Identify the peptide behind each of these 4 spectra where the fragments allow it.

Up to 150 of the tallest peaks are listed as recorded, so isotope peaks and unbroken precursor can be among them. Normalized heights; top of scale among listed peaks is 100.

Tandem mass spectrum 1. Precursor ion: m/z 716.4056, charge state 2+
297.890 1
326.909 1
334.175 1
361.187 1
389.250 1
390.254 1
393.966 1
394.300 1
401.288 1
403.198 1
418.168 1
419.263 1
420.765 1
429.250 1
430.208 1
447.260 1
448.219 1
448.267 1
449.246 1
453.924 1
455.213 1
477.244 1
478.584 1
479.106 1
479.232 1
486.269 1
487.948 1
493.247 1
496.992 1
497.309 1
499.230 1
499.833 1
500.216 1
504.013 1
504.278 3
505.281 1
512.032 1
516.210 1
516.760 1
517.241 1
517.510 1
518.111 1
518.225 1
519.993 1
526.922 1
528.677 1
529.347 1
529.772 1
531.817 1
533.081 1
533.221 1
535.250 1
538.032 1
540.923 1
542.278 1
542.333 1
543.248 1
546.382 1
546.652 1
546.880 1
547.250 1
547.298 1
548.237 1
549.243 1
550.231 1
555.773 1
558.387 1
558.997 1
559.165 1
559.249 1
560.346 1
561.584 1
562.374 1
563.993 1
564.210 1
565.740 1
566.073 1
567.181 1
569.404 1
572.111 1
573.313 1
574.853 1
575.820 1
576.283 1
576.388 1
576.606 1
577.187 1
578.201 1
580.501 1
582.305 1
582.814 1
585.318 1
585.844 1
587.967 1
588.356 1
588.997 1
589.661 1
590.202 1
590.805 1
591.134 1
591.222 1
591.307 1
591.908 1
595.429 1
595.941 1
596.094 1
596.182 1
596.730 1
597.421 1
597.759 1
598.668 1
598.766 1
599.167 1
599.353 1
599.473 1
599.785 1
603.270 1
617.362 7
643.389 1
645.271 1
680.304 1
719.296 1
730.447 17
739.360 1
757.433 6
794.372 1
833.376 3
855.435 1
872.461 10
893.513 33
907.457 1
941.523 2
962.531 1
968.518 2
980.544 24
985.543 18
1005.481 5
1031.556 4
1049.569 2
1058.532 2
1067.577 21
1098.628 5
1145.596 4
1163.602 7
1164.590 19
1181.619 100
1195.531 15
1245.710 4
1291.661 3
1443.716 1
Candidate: SVFIIDNNQILR - strong
Peak identities: y3+ 401.29, y4+ 529.35, y5+ 643.39, y6+ 757.43, y7+ 872.46, y8+ 985.54, y9+ 1098.63, b3+ 334.18, b4+ 447.26, b5+ 560.35, y7-NH3+ 855.44, y8-NH3+ 968.52, b4-H2O+ 429.25, b5-H2O+ 542.33, a4+ 419.26, b4+ M+1 448.27

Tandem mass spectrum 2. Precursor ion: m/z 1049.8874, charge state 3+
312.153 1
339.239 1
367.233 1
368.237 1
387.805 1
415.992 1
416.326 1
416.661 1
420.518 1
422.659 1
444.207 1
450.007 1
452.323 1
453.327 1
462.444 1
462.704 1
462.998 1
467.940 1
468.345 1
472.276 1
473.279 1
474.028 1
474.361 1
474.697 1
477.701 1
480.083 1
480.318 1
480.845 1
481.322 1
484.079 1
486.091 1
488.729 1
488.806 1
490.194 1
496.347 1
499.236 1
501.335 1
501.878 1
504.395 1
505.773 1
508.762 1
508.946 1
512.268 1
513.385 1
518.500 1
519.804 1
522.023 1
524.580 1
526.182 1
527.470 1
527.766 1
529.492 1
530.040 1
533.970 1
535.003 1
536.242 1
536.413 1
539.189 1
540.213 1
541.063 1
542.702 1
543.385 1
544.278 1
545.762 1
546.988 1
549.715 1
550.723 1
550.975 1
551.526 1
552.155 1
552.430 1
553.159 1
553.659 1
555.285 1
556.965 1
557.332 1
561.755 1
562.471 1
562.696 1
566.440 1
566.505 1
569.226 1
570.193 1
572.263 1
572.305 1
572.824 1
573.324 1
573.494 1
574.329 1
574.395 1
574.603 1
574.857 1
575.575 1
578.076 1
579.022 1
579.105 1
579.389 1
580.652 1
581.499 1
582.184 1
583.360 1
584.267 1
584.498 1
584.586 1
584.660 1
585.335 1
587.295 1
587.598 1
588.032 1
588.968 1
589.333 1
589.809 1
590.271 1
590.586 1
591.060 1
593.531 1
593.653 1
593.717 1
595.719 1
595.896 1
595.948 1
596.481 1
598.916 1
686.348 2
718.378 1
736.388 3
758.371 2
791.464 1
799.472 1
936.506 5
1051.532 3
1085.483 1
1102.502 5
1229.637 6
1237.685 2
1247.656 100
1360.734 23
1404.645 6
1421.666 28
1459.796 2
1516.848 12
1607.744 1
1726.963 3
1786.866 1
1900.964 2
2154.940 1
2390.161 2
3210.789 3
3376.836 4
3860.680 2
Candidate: GYVSAEENKTENVPIGVLPVDSIYTPVEK - strong
Peak identities: y4+ 472.28, y5+ 573.32, y6+ 736.39, y8+ 936.51, y9+ 1051.53, y11+ 1247.66, y12+ 1360.73, y13+ 1459.80, y16+ 1726.96, b13+ 1421.67, b18+ 1900.96, y6-H2O+ 718.38, y11-H2O+ 1229.64, int(PVD) 312.15, int(VPIG) 367.23, int(TENV) 444.21, int(PIGVL) 480.32, int(PVDSI) 512.27, int(VPIG) M+1 368.24, y4+ M+1 473.28, int(PIGVL) M+1 481.32, y5+ M+1 574.33

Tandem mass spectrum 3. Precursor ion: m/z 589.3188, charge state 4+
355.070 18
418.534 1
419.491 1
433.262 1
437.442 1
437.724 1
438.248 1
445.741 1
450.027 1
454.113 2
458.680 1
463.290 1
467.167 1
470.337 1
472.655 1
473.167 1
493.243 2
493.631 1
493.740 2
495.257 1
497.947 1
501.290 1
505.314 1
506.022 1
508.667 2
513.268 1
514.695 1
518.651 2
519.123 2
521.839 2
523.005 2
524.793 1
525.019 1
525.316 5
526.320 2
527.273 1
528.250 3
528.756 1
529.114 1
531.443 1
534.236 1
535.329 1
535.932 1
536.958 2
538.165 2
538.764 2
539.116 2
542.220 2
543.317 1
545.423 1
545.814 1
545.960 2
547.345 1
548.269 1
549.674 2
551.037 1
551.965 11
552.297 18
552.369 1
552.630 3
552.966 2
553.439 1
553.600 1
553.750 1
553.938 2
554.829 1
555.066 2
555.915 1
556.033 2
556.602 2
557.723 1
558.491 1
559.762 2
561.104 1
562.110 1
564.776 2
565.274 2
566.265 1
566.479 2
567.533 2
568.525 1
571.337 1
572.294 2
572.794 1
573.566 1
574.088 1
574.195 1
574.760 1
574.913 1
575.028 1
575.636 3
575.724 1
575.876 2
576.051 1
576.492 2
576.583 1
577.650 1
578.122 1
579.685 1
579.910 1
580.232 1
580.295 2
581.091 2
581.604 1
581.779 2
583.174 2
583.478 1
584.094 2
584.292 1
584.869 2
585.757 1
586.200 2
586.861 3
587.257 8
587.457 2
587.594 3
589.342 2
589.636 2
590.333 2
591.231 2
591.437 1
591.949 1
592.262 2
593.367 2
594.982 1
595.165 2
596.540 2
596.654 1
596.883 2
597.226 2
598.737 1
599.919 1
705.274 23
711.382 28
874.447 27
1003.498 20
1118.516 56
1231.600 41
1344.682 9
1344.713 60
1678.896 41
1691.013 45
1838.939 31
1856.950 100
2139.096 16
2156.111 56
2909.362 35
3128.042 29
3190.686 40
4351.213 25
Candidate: VVGNKPASGTVIIDEYGEHQIK - strong
Peak identities: y4+ 525.32, y6+ 711.38, y7+ 874.45, y7++ 437.72, y8+ 1003.50, y9+ 1118.52, y9++ 559.76, y10+ 1231.60, y11+ 1344.68, y17+ 1856.95, y20+ 2156.11, y8-H2O++ 493.24, y8-NH3++ 493.74, y17-H2O+ 1838.94, y20-NH3+ 2139.10, int(PASGTV) 513.27, y4+ M+1 526.32

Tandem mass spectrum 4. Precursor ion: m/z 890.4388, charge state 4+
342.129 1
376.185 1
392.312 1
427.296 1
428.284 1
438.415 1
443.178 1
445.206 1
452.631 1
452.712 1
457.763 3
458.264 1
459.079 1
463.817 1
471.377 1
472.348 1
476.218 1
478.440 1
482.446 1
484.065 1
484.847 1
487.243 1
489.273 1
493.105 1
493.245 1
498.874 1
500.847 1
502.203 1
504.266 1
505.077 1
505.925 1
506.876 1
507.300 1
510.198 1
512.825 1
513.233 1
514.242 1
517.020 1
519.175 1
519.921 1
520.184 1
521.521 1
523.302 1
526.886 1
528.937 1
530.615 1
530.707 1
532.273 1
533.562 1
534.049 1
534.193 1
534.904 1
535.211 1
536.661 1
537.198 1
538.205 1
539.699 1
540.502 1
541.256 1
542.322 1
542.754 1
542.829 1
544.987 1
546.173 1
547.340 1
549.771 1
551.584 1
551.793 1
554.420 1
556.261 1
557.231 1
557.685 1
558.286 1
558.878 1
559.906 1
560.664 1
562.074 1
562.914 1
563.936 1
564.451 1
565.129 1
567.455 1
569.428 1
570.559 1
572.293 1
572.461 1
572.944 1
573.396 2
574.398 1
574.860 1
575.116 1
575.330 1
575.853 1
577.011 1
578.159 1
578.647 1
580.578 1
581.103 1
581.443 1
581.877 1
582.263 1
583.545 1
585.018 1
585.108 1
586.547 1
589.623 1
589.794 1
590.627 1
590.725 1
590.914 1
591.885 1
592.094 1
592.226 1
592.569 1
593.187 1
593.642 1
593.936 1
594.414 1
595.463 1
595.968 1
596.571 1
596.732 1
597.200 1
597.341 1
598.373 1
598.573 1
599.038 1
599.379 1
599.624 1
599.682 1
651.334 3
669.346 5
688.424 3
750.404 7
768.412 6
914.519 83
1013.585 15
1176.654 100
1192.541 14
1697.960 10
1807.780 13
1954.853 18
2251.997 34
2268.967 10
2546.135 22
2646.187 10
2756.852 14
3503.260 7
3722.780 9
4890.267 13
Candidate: KMTDKYNLNYEEYDFLDSIYVPEDTLLVK - weak / KMTDKYNLNYEEYDFLDSIYVPEDTILVK - very weak
Mass alone cannot separate the I and L versions.
Peak identities, taking the likeliest candidate: y4+ 472.35, y5+ 573.40, y6+ 688.42, y8+ 914.52, y8++ 457.76, y9+ 1013.59, y9++ 507.30, y10+ 1176.65, b4+ 476.22, b14+ 1807.78, b15+ 1954.85, b20+ 2546.14, b18-H2O+ 2252.00, int(PED) 342.13, int(DFL) 376.19, int(PEDT) 443.18, int(PEDTL) 556.26, int(PEDTLL) 669.35, y8++ M+1 458.26, y5+ M+1 574.40

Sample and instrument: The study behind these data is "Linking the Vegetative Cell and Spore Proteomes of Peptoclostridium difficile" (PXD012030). The sample was sourced from Clostridioides difficile 630. Sample conditions: strain: 630; method: 15N metabolic labelling; ZIC-HILIC fractionation; nanoLC FT-ICR MS/MS. The digestion used trypsin.